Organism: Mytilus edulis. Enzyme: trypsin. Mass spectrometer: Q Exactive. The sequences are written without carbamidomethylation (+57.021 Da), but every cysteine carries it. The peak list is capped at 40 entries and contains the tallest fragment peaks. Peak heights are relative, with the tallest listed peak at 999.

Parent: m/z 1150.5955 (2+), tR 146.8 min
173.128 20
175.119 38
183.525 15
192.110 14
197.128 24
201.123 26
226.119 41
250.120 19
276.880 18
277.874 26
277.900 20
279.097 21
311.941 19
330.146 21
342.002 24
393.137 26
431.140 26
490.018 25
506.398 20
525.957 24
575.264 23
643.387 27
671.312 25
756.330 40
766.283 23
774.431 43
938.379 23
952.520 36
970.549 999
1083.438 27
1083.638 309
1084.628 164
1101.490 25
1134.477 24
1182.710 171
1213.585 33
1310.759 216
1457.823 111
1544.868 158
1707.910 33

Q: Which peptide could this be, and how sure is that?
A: SLYDNYSFQVIPVMGQVLAR
Probability correct: 0.99

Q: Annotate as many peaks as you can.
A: y1 175.12, y6 643.39, y7 774.43, y9 970.55, y10 1083.64, y11 1182.71, y12 1310.76, y13 1457.82, y14 1544.87, y15 1707.91, b2 201.12, b6 756.33, a2 173.13, internal PV 197.13, internal YD 279.10

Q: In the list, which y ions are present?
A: y1, y6, y7, y9, y10, y11, y12, y13, y14 and y15.